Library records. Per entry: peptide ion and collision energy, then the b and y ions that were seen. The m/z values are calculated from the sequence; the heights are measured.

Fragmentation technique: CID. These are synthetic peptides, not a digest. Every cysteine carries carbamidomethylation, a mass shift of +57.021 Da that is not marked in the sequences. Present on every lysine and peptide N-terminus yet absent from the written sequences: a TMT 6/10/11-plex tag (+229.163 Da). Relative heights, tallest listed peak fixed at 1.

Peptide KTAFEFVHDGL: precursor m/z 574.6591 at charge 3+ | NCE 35
344.742; I=0.01 (b2++)
380.260; I=0.04 (b3++)
441.209; I=0.08 (y4)
453.794; I=0.02 (b4++)
518.316; I=0.15 (b5++)
568.275; I=0.03 (y10++)
591.850; I=0.60 (b6++)
641.384; I=1.00 (b7++)
687.346; I=0.02 (y6)
688.476; I=0.02 (b2)
709.913; I=0.13 (b8++)
1281.761; I=0.01 (b7)

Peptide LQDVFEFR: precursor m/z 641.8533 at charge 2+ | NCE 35
322.187; I=0.69 (y2)
343.254; I=0.08 (b1)
451.230; I=0.01 (y3)
471.313; I=0.06 (b2)
586.340; I=0.86 (b3)
598.298; I=0.05 (y4)
685.408; I=0.15 (b4)
697.367; I=0.76 (y5)
812.394; I=0.05 (y6)
832.477; I=0.16 (b5)
940.452; I=0.14 (y7)
961.519; I=1.00 (b6)
1108.588; I=0.11 (b7)

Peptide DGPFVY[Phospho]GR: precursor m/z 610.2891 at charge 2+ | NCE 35
175.119; I=0.02 (y1)
232.140; I=0.01 (y2)
345.197; I=0.67 (b1)
402.219; I=0.11 (b2)
475.170; I=0.11 (y3)
574.238; I=0.07 (y4)
646.340; I=0.10 (b4)
721.307; I=0.09 (y5)
745.408; I=0.31 (b5)
818.360; I=0.19 (y6)
875.381; I=1.00 (y7)
988.438; I=0.07 (b6)
1045.459; I=0.13 (b7)

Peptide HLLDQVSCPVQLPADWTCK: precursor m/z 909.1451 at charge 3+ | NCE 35
376.276; I=0.03 (y1)
418.745; I=0.02 (b5++)
468.279; I=0.03 (b6++)
480.313; I=0.01 (b2)
511.795; I=0.01 (b7++)
536.306; I=0.06 (y2)
553.779; I=0.09 (y7++)
591.811; I=0.03 (b8++)
593.397; I=0.02 (b3)
610.321; I=0.06 (y8++)
637.354; I=0.09 (y3)
640.337; I=0.02 (b9++)
674.350; I=0.03 (y9++)
689.871; I=0.15 (b10++)
708.424; I=0.05 (b4)
753.900; I=0.33 (b11++)
772.411; I=0.08 (y11++)
810.443; I=1.00 (b12++)
823.433; I=0.08 (y4)
836.483; I=0.03 (b5)
852.426; I=0.06 (y12++)
858.969; I=0.03 (b13++)
894.487; I=0.01 (b14++)
895.942; I=0.01 (y13++)
935.551; I=0.09 (b6)
938.460; I=0.06 (y5)
952.001; I=0.09 (b15++)
1009.497; I=0.03 (y6)
1022.583; I=0.06 (b7)
1045.041; I=0.03 (b16++)
1095.564; I=0.03 (b17++)
1106.550; I=0.82 (y7)
1175.580; I=0.02 (b18++)
1182.614; I=0.15 (b8)
1219.634; I=0.11 (y8)
1347.693; I=0.04 (y9)
1378.735; I=0.04 (b10)
1506.794; I=0.02 (b11)
1543.814; I=0.02 (y11)
1619.878; I=0.06 (b12)

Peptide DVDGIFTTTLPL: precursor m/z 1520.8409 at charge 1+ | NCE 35
444.266; I=0.09 (b2)
559.292; I=1.00 (b3)
616.314; I=0.31 (b4)
729.398; I=0.72 (b5)
876.466; I=0.50 (b6)
962.556; I=0.01 (y9)
977.514; I=0.24 (b7)
1077.583; I=0.03 (y10)
1078.562; I=0.32 (b8)
1176.651; I=0.03 (y11)
1179.609; I=0.51 (b9)
1292.694; I=0.84 (b10)

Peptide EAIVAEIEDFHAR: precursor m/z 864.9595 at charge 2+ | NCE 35
359.213; I=0.30 (b1)
383.215; I=0.03 (y3)
430.250; I=0.46 (b2)
530.283; I=1.00 (y4)
543.334; I=0.61 (b3)
544.262; I=0.10 (y9++)
642.402; I=0.47 (b4)
645.310; I=0.24 (y5)
685.857; I=0.02 (y12++)
713.440; I=0.28 (b5)
742.385; I=0.11 (b11++)
774.353; I=0.13 (y6)
777.904; I=0.12 (b12++)
842.482; I=0.47 (b6)
887.437; I=0.31 (y7)
955.566; I=0.19 (b7)
1016.480; I=0.18 (y8)
1084.609; I=0.19 (b8)
1087.517; I=0.55 (y9)
1186.585; I=0.56 (y10)
1199.636; I=0.79 (b9)
1299.669; I=0.20 (y11)
1346.704; I=0.11 (b10)
1370.706; I=0.24 (y12)
1483.763; I=0.05 (b11)
1554.800; I=0.06 (b12)

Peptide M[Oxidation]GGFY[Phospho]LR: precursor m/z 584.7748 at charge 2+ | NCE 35
175.119; I=0.20 (y1)
288.203; I=0.07 (y2)
377.206; I=0.39 (b1)
434.227; I=0.19 (b2)
491.249; I=0.07 (b3)
531.233; I=0.83 (y3)
638.317; I=0.38 (b4)
678.301; I=0.08 (y4)
735.323; I=0.33 (y5)
792.344; I=1.00 (y6)
881.347; I=0.27 (b5)
994.431; I=0.51 (b6)

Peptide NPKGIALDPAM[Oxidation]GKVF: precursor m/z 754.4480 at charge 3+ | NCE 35
344.213; I=0.03 (b1)
428.276; I=0.02 (b4++)
484.818; I=0.08 (b5++)
497.783; I=0.02 (y7++)
520.337; I=0.09 (b6++)
576.879; I=0.08 (b7++)
634.392; I=1.00 (b8++)
679.434; I=0.04 (y4)
682.919; I=0.01 (b9++)
718.437; I=0.04 (b10++)
826.469; I=0.02 (y5)
959.565; I=0.04 (y14++)
994.559; I=0.26 (y7)
1039.666; I=0.01 (b6)
1109.586; I=0.02 (y8)
1152.750; I=0.01 (b7)
1267.777; I=0.04 (b8)

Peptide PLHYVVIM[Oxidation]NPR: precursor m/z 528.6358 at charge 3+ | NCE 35
175.119; I=0.01 (y1)
267.129; I=0.02 (y4++)
272.172; I=0.04 (y2)
289.187; I=0.49 (b3++)
323.671; I=0.04 (y5++)
370.718; I=1.00 (b4++)
373.205; I=0.04 (y6++)
386.215; I=0.09 (y3)
420.252; I=0.82 (b5++)
422.739; I=0.03 (y7++)
440.307; I=0.26 (b2)
469.787; I=0.65 (b6++)
504.271; I=0.09 (y8++)
533.250; I=0.09 (y4)
572.800; I=0.03 (y9++)
577.366; I=0.72 (b3)
599.846; I=0.07 (b8++)
646.334; I=0.52 (y5)
656.868; I=0.14 (b9++)
705.394; I=0.02 (b10++)
740.429; I=0.10 (b4)
745.403; I=0.85 (y6)
839.498; I=0.05 (b5)
844.471; I=0.36 (y7)
938.566; I=0.03 (b6)
1007.534; I=0.08 (y8)

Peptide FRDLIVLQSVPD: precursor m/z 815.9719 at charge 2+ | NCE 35
231.098; I=0.02 (y2)
487.305; I=0.02 (b6++)
543.847; I=0.05 (b7++)
607.877; I=0.20 (b8++)
627.856; I=0.03 (y11++)
648.367; I=0.11 (b3)
651.393; I=0.69 (b9++)
700.927; I=1.00 (b10++)
749.453; I=0.18 (b11++)
757.409; I=0.02 (y7)
761.451; I=0.03 (b4)
874.535; I=0.03 (b5)
973.603; I=0.06 (b6)
1086.687; I=0.08 (b7)
1214.746; I=0.03 (b8)
1301.778; I=0.03 (b9)
1400.846; I=0.23 (b10)

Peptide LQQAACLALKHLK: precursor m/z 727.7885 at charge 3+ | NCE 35
313.713; I=0.05 (y3++)
343.254; I=0.25 (b1)
376.276; I=0.82 (y1)
471.313; I=0.14 (b2)
489.360; I=0.48 (y2)
492.342; I=0.34 (y4++)
548.884; I=0.27 (y5++)
584.403; I=0.27 (y6++)
599.371; I=0.25 (b3)
626.419; I=0.66 (y3)
640.945; I=0.27 (y7++)
670.409; I=0.32 (b4)
720.960; I=0.05 (y8++)
741.446; I=0.16 (b5)
756.478; I=0.32 (y9++)
778.473; I=1.00 (b10++)
791.997; I=0.25 (y10++)
847.003; I=0.86 (b11++)
856.026; I=0.14 (y11++)
901.476; I=0.14 (b6)
903.545; I=0.59 (b12++)
920.056; I=0.32 (y12++)
983.677; I=0.25 (y4)
1014.560; I=0.64 (b7)
1085.598; I=0.16 (b8)
1096.761; I=0.20 (y5)
1167.798; I=0.09 (y6)
1198.682; I=0.09 (b9)
1280.882; I=0.07 (y7)
1511.950; I=0.02 (y9)
1555.939; I=0.05 (b10)

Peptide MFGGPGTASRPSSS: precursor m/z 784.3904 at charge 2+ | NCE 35
361.211; I=0.45 (b1)
377.167; I=0.14 (y4)
425.207; I=0.01 (y9++)
508.279; I=0.33 (b2)
533.268; I=0.04 (y5)
565.301; I=0.31 (b3)
596.311; I=1.00 (b10++)
620.300; I=0.10 (y6)
622.322; I=0.55 (b4)
644.837; I=0.02 (b11++)
688.353; I=0.13 (b12++)
691.337; I=0.16 (y7)
719.375; I=0.03 (b5)
731.869; I=0.47 (b13++)
776.396; I=0.08 (b6)
792.385; I=0.03 (y8)
849.406; I=0.12 (y9)
877.444; I=0.26 (b7)
946.459; I=0.40 (y10)
948.481; I=0.24 (b8)
1003.480; I=0.29 (y11)
1035.513; I=0.16 (b9)
1060.502; I=0.74 (y12)
1191.614; I=0.08 (b10)
1207.570; I=0.87 (y13)

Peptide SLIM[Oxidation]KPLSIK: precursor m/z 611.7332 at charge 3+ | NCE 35
376.276; I=0.25 (y1)
524.335; I=0.75 (b5++)
576.392; I=0.25 (y3)
786.529; I=1.00 (y5)